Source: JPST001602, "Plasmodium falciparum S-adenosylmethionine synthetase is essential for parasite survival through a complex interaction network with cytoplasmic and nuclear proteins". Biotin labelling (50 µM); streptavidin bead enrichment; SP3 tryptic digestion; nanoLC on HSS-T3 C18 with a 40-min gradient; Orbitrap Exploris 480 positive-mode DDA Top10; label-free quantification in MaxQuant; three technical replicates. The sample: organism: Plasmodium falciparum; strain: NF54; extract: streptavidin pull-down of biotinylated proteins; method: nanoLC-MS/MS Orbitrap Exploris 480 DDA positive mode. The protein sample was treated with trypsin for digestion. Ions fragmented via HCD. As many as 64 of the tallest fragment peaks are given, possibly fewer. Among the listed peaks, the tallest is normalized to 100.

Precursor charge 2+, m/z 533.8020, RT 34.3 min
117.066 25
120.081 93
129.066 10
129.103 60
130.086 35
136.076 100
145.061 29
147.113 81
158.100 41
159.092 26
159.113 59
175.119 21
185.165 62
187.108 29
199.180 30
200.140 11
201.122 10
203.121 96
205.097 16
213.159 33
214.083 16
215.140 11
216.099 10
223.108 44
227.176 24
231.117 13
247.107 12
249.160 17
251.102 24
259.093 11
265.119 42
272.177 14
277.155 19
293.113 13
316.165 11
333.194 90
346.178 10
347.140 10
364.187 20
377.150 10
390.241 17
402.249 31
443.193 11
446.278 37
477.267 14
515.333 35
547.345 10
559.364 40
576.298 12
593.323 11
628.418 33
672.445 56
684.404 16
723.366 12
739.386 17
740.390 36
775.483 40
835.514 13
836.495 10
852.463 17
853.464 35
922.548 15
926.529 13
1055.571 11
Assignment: GSSYLIIWK, probability 99%
Molecular formula: C52H79N11O13 | Monoisotopic mass: 1065.5859 Da | Error: +3.3 ppm | Backbone bonds with an ion: 7 of 8 | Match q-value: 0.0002 | Neutral mass: 1065.589 Da
Assignments:
- 136.076: immonium Y
- 333.194: y2
- 147.113: y1
- 129.103: y1-H2O
- 672.445: y5
- 559.364: y4
- 446.278: y3
- 130.086: y1-NH3
- 145.061: b2
- 159.092: immonium W
- 117.066: a2
- 364.187: internal-SYL
- 390.241: internal-YLI
- 214.083: b3-H2O
- 922.548: y7
- 835.514: y6
- 316.165: y2-NH3
- 346.178: internal-SYL-H2O
- 377.150: b4-H2O